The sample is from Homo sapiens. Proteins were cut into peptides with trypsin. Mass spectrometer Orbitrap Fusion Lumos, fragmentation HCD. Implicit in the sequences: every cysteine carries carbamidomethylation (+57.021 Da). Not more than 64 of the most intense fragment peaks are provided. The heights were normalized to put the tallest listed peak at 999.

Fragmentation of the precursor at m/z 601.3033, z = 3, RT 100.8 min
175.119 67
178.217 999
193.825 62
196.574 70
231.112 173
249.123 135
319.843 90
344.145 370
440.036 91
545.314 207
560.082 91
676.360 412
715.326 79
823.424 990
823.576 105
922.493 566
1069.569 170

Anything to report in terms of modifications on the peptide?
Yes; a diglycine remnant of ubiquitin on K12.

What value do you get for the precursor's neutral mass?
1800.888 Da, the result of (m/z minus 1.00728) times 3.

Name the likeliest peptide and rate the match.
EFLDDLFVFMQK[+114.0429]R
P(correct): 0.99

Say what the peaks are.
y(1) (175.119) | a(2) (249.123) | LDD internal (344.145) | y(3) (545.314) | y(4) (676.360) | b(6)-H2O (715.326) | y(5) (823.424) | y(6) (922.493) | y(7) (1069.569)

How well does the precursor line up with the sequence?
The computed m/z is 601.3029; the error is therefore +0.7 ppm.

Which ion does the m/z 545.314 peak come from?
Peak m/z 545.314 -> y(3): the last 3 residues (QKR), charge 1+.